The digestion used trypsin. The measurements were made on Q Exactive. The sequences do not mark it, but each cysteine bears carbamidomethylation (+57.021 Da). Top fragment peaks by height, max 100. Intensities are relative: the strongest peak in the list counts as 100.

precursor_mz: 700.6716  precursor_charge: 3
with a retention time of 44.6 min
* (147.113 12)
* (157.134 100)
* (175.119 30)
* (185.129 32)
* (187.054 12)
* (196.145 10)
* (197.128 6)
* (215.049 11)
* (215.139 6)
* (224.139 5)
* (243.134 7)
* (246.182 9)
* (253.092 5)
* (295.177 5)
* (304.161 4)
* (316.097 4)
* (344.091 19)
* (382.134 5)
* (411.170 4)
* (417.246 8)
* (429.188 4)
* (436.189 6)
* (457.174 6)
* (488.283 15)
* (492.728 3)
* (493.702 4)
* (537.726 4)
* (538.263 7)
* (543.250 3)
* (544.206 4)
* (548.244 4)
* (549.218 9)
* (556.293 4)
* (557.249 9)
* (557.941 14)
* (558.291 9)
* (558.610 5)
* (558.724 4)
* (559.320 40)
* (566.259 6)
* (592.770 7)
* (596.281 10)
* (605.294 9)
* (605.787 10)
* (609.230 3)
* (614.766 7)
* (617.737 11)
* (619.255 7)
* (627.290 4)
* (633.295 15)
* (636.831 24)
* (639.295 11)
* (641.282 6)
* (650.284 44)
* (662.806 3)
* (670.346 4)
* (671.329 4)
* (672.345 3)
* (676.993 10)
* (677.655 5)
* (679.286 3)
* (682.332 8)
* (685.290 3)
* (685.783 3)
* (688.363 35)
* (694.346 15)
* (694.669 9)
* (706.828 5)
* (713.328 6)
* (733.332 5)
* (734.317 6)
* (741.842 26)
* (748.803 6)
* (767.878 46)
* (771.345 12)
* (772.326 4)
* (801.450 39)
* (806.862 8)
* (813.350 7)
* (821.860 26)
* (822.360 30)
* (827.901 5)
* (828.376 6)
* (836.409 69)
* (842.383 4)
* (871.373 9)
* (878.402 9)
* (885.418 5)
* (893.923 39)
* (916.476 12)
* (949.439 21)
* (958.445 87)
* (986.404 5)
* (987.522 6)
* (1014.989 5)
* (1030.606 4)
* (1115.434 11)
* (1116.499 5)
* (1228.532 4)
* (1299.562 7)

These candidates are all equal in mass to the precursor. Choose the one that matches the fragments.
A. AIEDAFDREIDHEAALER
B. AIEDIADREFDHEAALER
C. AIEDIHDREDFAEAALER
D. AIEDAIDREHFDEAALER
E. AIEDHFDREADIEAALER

The answer is E, AIEDHFDREADIEAALER. Tally of matched b and y ions: 15 for A, 15 for B, 15 for C, 15 for D and 27 for E.

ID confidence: 0.99
Peaks accounted for:
a2: 157.134
y1: 175.119
b2: 185.129
internal IE-28: 215.139
internal IE: 243.134
internal DH: 253.092
y2: 304.161
internal EDH: 382.134
y3: 417.246
y4: 488.283
b8^2: 492.728
a5: 538.263
b5-18: 548.244
b9^2: 557.249
y5: 559.320
b5: 566.259
b10^2: 592.770
y15^3: 596.281
y11^2: 636.831
y16^3: 639.295
b11-18^2: 641.282
b11^2: 650.284
y6-18: 670.346
y17^3: 676.993
y6: 688.363
y12^2: 694.346
prec-18^3: 694.669
b12^2: 706.828
b6: 713.328
y13^2: 767.878
b13^2: 771.345
y7: 801.450
b14^2: 806.862
y14-17^2: 827.901
y14^2: 836.409
b15^2: 842.383
y15^2: 893.923
y8: 916.476
y16-18^2: 949.439
y16^2: 958.445
y17^2: 1014.989
b11: 1299.562